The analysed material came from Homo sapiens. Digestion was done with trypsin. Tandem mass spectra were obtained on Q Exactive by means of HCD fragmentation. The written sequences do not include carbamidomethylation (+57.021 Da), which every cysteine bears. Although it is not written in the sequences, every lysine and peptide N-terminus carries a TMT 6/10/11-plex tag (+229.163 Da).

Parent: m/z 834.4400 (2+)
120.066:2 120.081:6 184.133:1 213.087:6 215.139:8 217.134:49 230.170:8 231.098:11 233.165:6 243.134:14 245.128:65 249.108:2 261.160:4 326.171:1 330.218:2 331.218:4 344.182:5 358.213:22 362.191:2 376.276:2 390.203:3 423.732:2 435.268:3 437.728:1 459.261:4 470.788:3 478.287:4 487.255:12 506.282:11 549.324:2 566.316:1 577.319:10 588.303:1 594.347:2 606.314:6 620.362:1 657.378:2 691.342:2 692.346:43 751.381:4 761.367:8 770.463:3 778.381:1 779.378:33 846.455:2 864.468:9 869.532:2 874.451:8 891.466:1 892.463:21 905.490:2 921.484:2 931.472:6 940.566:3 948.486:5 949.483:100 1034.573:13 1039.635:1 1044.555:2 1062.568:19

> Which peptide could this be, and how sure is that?
EFADSLGIPFLET
Conf.: 0.99

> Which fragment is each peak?
949.483 [b7], 245.128 [internal-PF], 217.134 [internal-PF-CO], 692.346 [b4], 779.378 [b5], 358.213 [internal-IPF], 892.463 [b6], 1062.568 [b8], 243.134 [internal-LE], 1034.573 [a8], 487.255 [internal-PFLE], 231.098 [y2-H2O], 506.282 [b2], 577.319 [b3], 864.468 [a6], 230.170 [intact tag], 761.367 [b5-H2O], 874.451 [b6-H2O], 215.139 [internal-LE-CO], 120.081 [imm F], 606.314 [y5], 931.472 [b7-H2O], 233.165 [internal-FL-CO], 344.182 [y3-H2O], 261.160 [internal-FL], 331.218 [a1], 751.381 [a5], 478.287 [a2], 390.203 [internal-FLE], 549.324 [a3], 1044.555 [b8-H2O], 921.484 [a7], 120.066 [y1], 249.108 [y2], 362.191 [y3], 588.303 [y5-H2O]

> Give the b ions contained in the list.
b2, b3, b4, b5, b6, b7 and b8.

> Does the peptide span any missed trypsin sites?
No missed sites.